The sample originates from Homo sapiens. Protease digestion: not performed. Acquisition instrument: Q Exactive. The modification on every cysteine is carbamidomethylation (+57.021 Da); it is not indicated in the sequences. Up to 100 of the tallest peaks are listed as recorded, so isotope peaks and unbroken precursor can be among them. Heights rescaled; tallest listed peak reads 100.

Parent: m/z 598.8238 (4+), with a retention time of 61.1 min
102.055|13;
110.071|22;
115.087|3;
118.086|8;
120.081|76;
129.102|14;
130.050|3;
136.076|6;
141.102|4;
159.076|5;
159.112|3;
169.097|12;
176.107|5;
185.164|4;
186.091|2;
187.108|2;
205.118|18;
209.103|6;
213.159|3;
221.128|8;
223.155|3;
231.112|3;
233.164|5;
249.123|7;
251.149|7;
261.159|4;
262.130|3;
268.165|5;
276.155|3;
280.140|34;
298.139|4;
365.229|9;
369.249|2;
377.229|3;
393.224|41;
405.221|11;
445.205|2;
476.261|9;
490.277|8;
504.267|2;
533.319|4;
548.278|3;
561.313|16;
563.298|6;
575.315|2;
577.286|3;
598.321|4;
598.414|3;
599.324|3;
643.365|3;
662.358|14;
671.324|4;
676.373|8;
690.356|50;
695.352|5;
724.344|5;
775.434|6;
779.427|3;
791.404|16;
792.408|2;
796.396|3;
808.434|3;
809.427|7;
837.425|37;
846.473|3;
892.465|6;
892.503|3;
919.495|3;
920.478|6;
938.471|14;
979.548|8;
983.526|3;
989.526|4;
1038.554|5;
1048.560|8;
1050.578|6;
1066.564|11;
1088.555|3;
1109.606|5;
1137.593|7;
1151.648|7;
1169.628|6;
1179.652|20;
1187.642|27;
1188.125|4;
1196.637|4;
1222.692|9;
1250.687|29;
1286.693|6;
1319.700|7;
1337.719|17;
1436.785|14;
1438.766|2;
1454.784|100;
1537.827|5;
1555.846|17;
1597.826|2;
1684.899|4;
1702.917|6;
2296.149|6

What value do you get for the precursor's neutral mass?
2391.266 Da, i.e. (m/z − 1.00728) × 4.

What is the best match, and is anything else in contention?
AAHLPAEFTPAVHASLDKFLASV
Probability: 99%

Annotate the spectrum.
118.086 = y1 | 205.118 = y2 | 276.155 = y3 | 779.427 = y7 | 979.548 = y9 | 1050.578 = y10 | 1187.642 = y11 | 1555.846 = y15 | 1702.917 = y16 | 563.298 = y21++++ | 280.140 = b3 | 393.224 = b4 | 490.277 = b5 | 561.313 = b6 | 690.356 = b7 | 837.425 = b8 | 938.471 = b9 | 187.108 = y2-H2O | 1169.628 = y11-H2O | 1436.785 = y14-H2O | 1537.827 = y15-H2O | 1684.899 = y16-H2O | 1048.560 = y20-NH3++ | 262.130 = b3-H2O | 1088.555 = b11-H2O | 115.087 = a2 | 365.229 = a4 | 533.319 = a6 | 662.358 = a7 | 809.427 = a8 | 1196.637 = parent++ | 141.102 = int. PA-CO | 159.076 = int. AS | 169.097 = int. PA | 209.103 = int. AH | 221.128 = int. FT-CO | 223.155 = int. HL-CO | 231.112 = int. FT-H2O | 233.164 = int. FL-CO | 249.123 = int. FT | 251.149 = int. HL | 261.159 = int. FL | 268.165 = int. PAV | 298.139 = int. PAE | 405.221 = int. PAVH | 445.205 = int. PAEF | 476.261 = int. PAVHA | 102.055 = imm(E) | 110.071 = imm(H) | 120.081 = imm(F)